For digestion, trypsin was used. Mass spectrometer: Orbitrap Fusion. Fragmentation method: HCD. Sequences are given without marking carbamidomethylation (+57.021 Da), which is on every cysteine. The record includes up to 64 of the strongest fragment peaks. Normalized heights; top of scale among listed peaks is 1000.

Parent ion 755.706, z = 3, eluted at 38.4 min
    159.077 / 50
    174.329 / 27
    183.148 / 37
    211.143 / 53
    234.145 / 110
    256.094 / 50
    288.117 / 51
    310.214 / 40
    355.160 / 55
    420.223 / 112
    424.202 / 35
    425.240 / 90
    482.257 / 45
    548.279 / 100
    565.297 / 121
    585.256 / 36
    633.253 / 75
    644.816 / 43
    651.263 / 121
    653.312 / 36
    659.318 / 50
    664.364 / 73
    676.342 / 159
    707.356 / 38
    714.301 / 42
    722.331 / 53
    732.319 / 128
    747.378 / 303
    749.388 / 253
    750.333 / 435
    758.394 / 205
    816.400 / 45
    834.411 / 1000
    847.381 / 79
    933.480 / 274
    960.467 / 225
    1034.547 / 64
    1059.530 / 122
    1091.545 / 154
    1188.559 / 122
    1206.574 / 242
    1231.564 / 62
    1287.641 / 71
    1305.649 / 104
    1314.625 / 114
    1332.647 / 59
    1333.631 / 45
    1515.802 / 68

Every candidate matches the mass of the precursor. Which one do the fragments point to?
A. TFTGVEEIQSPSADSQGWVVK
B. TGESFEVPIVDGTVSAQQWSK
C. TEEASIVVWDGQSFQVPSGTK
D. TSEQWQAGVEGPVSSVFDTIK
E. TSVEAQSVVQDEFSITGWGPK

Choice B (TGESFEVPIVDGTVSAQQWSK). Count the b and y ions that match: 0 for A, 21 for B, 0 for C, 0 for D and 0 for E.

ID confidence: confident
What each peak is:
- y2+, 234.145
- y3+, 420.223
- y4+, 548.279
- y5+, 676.342
- y6+, 747.378
- y7+, 834.411
- y8+, 933.480
- y10+, 1091.545
- y11+, 1206.574
- y12+, 1305.649
- y14+, 1515.802
- y14++, 758.394
- b2+, 159.077
- b3+, 288.117
- b6+, 651.263
- b7+, 750.333
- b8+, 847.381
- b9+, 960.467
- b10+, 1059.530
- b12+, 1231.564
- b13+, 1332.647
- y5-NH3+, 659.318
- y7-H2O+, 816.400
- y11-H2O+, 1188.559
- y12-H2O+, 1287.641
- y12-NH3++, 644.816
- y14-H2O++, 749.388
- b6-H2O+, 633.253
- b7-H2O+, 732.319
- b13-H2O+, 1314.625
- a7+, 722.331
- internal PI-CO, 183.148
- internal PI, 211.143
- internal VPI, 310.214
- internal PIVD, 425.240